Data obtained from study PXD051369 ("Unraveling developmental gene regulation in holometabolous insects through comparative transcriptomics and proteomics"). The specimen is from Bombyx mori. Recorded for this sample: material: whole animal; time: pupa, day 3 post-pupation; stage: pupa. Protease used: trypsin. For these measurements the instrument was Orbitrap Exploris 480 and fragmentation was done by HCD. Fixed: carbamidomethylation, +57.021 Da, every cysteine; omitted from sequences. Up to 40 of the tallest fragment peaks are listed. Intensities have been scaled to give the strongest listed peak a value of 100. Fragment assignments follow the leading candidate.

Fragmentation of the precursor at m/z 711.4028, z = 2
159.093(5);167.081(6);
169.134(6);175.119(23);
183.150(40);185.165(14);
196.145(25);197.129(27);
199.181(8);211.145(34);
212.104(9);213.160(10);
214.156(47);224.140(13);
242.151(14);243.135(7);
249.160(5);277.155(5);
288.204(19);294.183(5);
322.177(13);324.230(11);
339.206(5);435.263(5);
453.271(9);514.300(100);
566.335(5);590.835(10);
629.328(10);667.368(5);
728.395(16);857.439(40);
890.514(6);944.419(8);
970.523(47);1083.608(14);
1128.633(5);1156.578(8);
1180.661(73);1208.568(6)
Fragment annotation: 175.119 [y1]; 288.204 [y2]; 514.300 [y4]; 629.328 [y5]; 728.395 [y6]; 857.439 [y7]; 970.523 [y8]; 1083.608 [y9]; 1180.661 [y10]; 590.835 [y10²⁺]; 242.151 [b2]; 339.206 [b3]; 224.140 [b2-H2O]; 322.177 [b3-NH3]; 435.263 [b4-NH3]; 214.156 [a2]; 183.150 [int LP-CO]; 211.145 [int LP]; 243.135 [int LE]; 324.230 [int LPL]; 453.271 [int PLLE]; 667.368 [int PLLEVD]
Candidates, best first:
1. QLPLLEVDPELR: 99%
PTMs: none | Cleavages seen: 9 of 11 | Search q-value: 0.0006 | Neutral mass: 1420.791 Da